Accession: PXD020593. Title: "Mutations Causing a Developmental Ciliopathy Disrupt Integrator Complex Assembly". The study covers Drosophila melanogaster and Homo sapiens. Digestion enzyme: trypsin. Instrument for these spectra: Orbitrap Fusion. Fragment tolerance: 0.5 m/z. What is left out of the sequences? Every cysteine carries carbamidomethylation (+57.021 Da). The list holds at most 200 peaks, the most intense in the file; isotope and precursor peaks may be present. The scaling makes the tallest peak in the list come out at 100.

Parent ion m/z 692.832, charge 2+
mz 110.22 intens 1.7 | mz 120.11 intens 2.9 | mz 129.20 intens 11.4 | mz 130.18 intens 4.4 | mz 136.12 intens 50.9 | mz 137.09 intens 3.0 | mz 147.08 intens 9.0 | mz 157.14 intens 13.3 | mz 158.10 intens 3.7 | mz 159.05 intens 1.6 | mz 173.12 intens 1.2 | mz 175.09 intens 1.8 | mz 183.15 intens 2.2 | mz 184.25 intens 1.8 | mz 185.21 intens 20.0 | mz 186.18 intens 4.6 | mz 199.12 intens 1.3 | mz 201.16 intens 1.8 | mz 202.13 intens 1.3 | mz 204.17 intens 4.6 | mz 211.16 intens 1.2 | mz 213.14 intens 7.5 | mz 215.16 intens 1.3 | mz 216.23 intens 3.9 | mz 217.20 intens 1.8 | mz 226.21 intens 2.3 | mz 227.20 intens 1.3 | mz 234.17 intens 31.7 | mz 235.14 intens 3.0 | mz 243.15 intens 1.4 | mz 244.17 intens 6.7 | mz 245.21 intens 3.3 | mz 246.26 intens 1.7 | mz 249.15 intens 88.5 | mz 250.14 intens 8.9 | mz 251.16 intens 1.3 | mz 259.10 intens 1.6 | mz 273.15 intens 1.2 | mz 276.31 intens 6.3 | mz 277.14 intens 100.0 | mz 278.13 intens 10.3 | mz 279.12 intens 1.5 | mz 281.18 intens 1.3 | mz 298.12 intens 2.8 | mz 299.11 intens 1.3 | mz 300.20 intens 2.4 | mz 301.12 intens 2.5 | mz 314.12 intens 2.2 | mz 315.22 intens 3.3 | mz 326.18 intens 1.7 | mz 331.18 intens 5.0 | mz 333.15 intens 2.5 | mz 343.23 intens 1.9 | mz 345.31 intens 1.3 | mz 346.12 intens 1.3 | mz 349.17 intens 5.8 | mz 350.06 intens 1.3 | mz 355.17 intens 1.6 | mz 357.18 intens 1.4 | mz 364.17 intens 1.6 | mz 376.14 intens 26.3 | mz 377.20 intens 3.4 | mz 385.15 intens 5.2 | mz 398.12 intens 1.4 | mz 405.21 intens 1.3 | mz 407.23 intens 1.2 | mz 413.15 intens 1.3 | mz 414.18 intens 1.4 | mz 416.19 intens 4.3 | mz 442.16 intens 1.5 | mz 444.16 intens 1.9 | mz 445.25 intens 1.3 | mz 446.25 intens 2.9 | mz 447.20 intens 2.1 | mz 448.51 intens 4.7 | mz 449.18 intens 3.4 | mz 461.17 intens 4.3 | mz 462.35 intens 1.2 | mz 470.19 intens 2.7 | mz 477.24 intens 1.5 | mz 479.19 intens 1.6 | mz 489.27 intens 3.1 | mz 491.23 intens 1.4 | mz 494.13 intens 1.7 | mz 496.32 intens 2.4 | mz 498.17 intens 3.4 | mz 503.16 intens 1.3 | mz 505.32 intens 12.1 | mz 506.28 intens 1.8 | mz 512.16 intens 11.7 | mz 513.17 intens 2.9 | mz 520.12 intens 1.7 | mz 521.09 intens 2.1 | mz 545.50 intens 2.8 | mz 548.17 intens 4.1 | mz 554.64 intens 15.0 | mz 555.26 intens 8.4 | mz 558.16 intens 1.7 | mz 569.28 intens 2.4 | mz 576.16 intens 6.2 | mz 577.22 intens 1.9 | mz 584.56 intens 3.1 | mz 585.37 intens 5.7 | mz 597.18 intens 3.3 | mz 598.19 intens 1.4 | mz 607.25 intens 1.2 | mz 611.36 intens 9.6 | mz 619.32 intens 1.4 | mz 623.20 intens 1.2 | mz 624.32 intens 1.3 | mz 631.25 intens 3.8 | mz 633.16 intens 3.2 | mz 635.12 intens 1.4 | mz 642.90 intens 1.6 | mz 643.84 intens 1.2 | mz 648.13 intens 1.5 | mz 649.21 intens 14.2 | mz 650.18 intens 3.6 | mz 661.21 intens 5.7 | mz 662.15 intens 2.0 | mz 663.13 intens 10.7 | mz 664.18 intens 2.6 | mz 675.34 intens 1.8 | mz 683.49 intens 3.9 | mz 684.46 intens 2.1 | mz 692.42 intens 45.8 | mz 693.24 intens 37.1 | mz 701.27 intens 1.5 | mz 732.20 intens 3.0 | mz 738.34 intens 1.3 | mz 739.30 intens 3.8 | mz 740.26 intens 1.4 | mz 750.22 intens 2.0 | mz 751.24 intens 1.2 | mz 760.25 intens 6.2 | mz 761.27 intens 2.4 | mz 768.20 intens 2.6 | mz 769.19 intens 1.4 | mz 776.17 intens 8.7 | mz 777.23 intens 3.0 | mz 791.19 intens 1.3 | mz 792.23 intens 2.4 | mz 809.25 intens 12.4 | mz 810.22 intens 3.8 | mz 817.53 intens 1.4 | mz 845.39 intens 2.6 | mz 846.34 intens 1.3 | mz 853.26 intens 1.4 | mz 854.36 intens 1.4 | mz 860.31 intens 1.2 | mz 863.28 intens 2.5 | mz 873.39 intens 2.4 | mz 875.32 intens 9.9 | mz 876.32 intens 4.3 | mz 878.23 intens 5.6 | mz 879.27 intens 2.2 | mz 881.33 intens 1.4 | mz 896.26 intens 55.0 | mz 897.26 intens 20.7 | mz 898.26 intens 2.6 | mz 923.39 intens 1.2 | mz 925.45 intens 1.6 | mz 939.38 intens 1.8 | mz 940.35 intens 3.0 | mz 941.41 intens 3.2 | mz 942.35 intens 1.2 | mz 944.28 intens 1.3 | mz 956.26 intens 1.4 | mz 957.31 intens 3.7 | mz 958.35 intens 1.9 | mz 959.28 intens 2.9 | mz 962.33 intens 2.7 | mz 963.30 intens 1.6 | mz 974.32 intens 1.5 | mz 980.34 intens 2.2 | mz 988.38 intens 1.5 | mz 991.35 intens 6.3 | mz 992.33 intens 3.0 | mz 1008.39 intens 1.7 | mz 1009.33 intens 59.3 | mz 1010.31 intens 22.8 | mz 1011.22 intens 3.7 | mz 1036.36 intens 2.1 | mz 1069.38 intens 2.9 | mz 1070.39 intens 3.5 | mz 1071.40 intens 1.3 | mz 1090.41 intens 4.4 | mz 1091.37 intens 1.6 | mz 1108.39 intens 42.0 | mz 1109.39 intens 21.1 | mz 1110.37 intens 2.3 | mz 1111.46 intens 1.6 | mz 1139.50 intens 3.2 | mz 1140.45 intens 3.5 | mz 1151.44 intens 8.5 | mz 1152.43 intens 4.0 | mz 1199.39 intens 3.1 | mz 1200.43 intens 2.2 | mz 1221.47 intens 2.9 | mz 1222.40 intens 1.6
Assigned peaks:
ion	m/z
y1 +K	147.08
y2 +S	234.17
y3 +D	349.17
y4 +Y	512.16
y5 +H	649.21
y6 +C	809.25
y7 +S	896.26
y8 +L	1009.33
y8(2+)	505.32
y9 +V	1108.39
y9(2+)	554.64
y10 +L	1221.47
y10(2+)	611.36
b2 +YL	277.14
b3 +V	376.14
b4 +L	489.27
b7 +SCH	873.39
b8 +Y	1036.36
b9 +D	1151.44
y5-H2O	631.25
y6-NH3	792.23
y7-H2O	878.23
y8-H2O	991.35
y9-H2O	1090.41
a2	249.15
a4	461.17
a7	845.39
y3 isotope	350.06
b3 isotope	377.20
y4 isotope	513.17
y5 isotope	650.18
y6 isotope	810.22
y7 isotope	897.26
y8 isotope	1010.31
y9 isotope	1109.39
b9 isotope	1152.43
y10 isotope	1222.40
Interpretation: YLVLSCHYDSK (0.99)
Modifications: only the fixed ones; Molecular formula: C62H93N15O19S; Monoisotopic mass: 1383.6493 Da; Backbone bonds with an ion: 10 of 10; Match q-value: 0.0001; Measured neutral mass: 1383.649 Da